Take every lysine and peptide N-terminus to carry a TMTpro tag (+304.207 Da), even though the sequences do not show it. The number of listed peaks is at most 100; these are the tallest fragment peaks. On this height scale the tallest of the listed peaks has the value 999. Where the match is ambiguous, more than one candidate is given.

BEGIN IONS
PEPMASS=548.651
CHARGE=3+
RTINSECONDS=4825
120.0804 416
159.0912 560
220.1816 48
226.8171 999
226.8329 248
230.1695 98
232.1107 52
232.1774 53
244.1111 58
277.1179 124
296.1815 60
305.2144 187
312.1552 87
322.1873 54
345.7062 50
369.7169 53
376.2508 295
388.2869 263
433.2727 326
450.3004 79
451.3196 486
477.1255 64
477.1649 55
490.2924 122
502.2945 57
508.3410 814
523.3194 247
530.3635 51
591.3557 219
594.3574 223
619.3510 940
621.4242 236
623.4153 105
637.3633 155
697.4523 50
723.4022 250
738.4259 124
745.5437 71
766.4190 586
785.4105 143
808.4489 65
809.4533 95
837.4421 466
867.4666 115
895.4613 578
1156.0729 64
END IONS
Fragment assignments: 451.32 -> y1, 508.34 -> y2, 621.42 -> y3, 376.25 -> b1, 523.32 -> b2, 594.36 -> b3, 723.40 -> b4, 837.44 -> b5, 120.08 -> imm F, 159.09 -> imm W, 305.21 -> tag ion
Peptide: AFAENWLGK
ID confidence: confident
Alternatives: none found
Molecular formula: C65[13C]14H120N14[15N]4O19
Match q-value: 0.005

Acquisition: Proteins were cut into peptides with trypsin. MS/MS acquired on Orbitrap Fusion Lumos.